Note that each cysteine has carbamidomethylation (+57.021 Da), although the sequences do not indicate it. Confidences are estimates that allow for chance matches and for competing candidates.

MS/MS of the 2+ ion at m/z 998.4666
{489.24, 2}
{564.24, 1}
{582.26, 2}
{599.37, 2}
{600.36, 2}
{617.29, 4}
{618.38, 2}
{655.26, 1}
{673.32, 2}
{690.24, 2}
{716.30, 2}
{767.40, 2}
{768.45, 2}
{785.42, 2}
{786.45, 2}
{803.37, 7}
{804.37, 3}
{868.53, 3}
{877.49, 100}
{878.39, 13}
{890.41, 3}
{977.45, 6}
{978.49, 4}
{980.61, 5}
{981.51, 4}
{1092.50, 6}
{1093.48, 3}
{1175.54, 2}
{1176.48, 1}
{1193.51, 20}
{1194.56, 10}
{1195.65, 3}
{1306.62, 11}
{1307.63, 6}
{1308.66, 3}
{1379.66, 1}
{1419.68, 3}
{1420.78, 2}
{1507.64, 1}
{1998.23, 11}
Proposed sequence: SSGANCIITDSSSVQNVEK [0.99]
Molecular formula: C79H134N24O34S; Mass error: -1.4 ppm; Share of listed intensity explained: 31%; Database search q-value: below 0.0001
Interpreted peaks: y11 or b12 1193.51, y12 1306.62, y10 1092.50, y9 977.45, y12 13C 1307.63, y5 617.29, y9 13C 978.49, y8 890.41, y10 13C 1093.48, y13 1419.68, y13 13C 1420.78, b7-17 673.32, y6 716.30, y4 489.24, b7 690.24, y5 13C 618.38, b15 1507.64, b14 1379.66

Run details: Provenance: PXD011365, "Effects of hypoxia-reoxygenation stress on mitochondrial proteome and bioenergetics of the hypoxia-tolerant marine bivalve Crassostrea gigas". Sample species: Magallana gigas. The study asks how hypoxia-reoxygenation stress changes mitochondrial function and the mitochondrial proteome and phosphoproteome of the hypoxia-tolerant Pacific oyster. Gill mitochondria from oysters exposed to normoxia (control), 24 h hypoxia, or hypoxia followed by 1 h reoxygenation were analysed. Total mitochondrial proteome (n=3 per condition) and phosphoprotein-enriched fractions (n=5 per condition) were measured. Experimental condition: material: gill mitochondria; extract: phosphoprotein-enriched mitochondrial proteins. The protein sample was treated with trypsin for digestion. Fragments were measured at unit resolution, so match them within 0.5 m/z.